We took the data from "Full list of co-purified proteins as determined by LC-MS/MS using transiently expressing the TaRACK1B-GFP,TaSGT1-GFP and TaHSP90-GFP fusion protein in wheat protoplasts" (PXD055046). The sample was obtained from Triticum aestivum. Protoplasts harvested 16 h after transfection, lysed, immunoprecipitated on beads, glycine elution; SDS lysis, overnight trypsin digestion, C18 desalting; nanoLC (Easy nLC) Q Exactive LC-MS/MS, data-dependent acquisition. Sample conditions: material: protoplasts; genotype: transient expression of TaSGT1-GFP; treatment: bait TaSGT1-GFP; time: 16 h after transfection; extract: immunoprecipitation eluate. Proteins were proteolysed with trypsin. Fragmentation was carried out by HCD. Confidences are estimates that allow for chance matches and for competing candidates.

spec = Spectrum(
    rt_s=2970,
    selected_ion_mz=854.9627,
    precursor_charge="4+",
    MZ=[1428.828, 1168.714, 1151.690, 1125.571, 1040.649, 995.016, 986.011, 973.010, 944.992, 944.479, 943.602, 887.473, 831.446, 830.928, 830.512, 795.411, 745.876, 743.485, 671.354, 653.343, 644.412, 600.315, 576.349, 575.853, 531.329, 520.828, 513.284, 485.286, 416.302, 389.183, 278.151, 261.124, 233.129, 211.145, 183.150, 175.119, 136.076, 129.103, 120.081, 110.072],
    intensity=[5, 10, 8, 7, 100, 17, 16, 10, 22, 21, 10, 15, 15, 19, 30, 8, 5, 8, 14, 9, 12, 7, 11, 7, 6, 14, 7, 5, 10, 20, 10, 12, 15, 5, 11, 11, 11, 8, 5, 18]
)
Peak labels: 175.119 is y1 +R, 416.302 is y3 +LK, 531.329 is y4 +D, 644.412 is y5 +I, 743.485 is y6 +V, 830.512 is y7 +S, 943.602 is y8 +L, 1040.649 is y9 +P, 520.828 is y9++, 1168.714 is y10 +Q, 1428.828 is y12 +PY, 513.284 is b4, 600.315 is b5 +S, 671.354 is b6 +A, 745.876 is b15++, 795.411 is b16++ +V, 830.928 is b17++ +A, 887.473 is b18++ +L, 995.016 is b20++ +NT, 1151.690 is y10-NH3, 575.853 is y10-H2O++, 576.349 is y10-NH3++, 653.343 is b6-H2O, 986.011 is b20-H2O++, 485.286 is a4, 183.150 is int(PL-CO), 211.145 is int(PL), 233.129 is int(PY-CO), 261.124 is int(PY), 389.183 is int(PYQ), 110.072 is imm. H, 136.076 is imm. Y
Possible sequences:
1. LVYHSAPSSSGPLHGVALNTPYQPLSVIDLKR, probability 99%
Elemental formula: C155H246N42O45
Calculated monoisotopic mass: 3415.8252 Da
Precursor mass error: -1.0 ppm
Matched intensity: 82%
Residues whose order the peaks leave open: L1-H4, P7-G15, N19-T20, P21-Y22, L30-K31